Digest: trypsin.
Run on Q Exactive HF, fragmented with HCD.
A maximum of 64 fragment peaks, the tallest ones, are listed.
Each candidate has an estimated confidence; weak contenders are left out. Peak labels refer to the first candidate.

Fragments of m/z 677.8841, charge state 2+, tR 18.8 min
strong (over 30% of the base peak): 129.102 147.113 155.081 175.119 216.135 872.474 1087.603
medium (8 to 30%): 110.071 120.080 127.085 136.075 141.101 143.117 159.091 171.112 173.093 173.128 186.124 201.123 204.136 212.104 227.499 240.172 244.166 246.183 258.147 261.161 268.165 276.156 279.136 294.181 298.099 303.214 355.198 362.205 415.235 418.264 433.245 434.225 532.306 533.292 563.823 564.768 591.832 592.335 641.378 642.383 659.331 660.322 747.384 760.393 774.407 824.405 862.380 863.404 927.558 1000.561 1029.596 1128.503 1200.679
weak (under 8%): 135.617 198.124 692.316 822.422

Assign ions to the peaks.
872.474 is y8 | 155.081 is b2 | 129.102 is y1-H2O | 1087.603 is y10 | 147.113 is y1 | 127.085 is a2 | 434.225 is y4 | 592.335 is y11-NH3^2 | 355.198 is b4 | 268.165 is b3 | 1000.561 is y9 | 533.292 is y5 | 258.147 is y2-H2O | 276.156 is y2 | 1200.679 is y11 | 591.832 is y11-H2O^2 | 240.172 is a3

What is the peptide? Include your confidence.
GPISKPELVGTEK
Confidence in the match: 0.99

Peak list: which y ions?
y1, y2, y4, y5, y8, y9, y10 and y11.